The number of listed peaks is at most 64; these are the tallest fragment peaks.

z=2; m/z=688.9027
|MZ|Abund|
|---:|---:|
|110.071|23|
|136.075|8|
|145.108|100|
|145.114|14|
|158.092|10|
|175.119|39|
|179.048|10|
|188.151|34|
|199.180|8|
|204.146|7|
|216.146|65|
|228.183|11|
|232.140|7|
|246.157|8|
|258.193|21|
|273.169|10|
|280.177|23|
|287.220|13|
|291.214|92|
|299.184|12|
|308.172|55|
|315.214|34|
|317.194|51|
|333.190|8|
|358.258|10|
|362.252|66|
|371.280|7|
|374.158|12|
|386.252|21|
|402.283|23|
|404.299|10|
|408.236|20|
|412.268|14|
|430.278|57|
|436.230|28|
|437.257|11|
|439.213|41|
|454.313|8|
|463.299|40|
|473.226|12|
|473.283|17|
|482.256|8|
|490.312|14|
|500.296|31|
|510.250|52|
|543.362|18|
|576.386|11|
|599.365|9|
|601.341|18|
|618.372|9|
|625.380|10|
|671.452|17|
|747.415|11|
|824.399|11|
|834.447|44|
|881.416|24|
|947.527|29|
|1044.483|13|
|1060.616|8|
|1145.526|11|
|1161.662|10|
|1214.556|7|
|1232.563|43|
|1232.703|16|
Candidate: (+144.10)-ATIISEQQAK(+144.10) (99%)
Modifications: an iTRAQ 4-plex tag on the N-terminus and an iTRAQ 4-plex tag on K10
Precursor mass error: -0.4 ppm
Intensity explained: 47%
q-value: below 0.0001
Precursor neutral mass: 1375.791 Da
Order taken from the database: none
Labelled peaks: intact tag = 145.11 | a1 = 188.15 | b1 = 216.15 | y1 = 291.21 | b2-H2O = 299.18 | b2 = 317.19 | y2 = 362.25 | a3 = 402.28 | b3-H2O = 412.27 | b3 = 430.28 | y3-NH3 = 473.28 | y3 = 490.31 | b4 = 543.36 | y4-NH3 = 601.34 | y4 = 618.37 | y5 = 747.42 | y6 = 834.45 | y7 = 947.53 | y8 = 1060.62 | y9 = 1161.66

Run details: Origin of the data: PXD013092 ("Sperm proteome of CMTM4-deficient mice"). Biological source: Mus musculus. Experimental condition: material: sperm; itraq mix: Cmtm4 knockout and wild type. Digestion of the proteins employed trypsin. The experiment used Q Exactive as its mass spectrometer.